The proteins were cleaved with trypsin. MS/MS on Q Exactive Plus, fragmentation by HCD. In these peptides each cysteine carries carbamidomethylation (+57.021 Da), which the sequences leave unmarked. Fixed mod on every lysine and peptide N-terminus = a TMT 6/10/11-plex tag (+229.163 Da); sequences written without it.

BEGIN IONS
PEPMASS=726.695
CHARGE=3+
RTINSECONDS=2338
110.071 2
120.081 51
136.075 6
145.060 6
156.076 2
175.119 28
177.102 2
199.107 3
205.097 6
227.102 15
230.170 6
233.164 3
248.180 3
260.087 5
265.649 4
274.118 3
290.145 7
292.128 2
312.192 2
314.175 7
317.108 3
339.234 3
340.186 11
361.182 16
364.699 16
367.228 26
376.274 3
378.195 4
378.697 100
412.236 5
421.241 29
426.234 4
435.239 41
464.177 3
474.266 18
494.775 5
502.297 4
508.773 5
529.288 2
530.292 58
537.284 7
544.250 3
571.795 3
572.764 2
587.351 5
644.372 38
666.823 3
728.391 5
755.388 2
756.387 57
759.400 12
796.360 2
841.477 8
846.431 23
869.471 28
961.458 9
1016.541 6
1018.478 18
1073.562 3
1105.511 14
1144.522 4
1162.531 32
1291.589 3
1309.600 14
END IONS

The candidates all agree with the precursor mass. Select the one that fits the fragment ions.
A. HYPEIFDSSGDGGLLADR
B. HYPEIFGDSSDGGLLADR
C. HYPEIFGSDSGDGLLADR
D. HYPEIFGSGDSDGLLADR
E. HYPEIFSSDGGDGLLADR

Option D: HYPEIFGSGDSDGLLADR.

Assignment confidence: secure
Peak identities: y1 = 175.119 | y2 = 290.145 | y3 = 361.182 | y4 = 474.266 | y5 = 587.351 | y6 = 644.372 | y7 = 759.400 | y8 = 846.431 | y9 = 961.458 | y10 = 1018.478 | y11 = 1105.511 | y12 = 1162.531 | y13 = 1309.600 | b1 = 367.228 | b2 = 530.292 | b2^2 = 265.649 | b3^2 = 314.175 | b4 = 756.387 | b4^2 = 378.697 | b5 = 869.471 | b5^2 = 435.239 | b6 = 1016.541 | b6^2 = 508.773 | b7 = 1073.562 | b7^2 = 537.284 | b10^2 = 666.823 | b13^2 = 796.360 | y11-18^2 = 544.250 | y12-18 = 1144.522 | y12-18^2 = 572.764 | y13-18 = 1291.589 | b5-18^2 = 426.234 | b8-18^2 = 571.795 | a1 = 339.234 | a2 = 502.297 | a4 = 728.391 | a5 = 841.477 | internal GS = 145.060 | internal FG-28 = 177.102 | internal PE-28 = 199.107 | internal FG = 205.097 | internal PE = 227.102 | internal SGD = 260.087 | internal FGS-18 = 274.118 | internal FGS = 292.128 | internal GSGD = 317.108 | internal PEI = 340.186 | H immonium = 110.071 | F immonium = 120.081 | Y immonium = 136.075 | cleaved tag = 230.170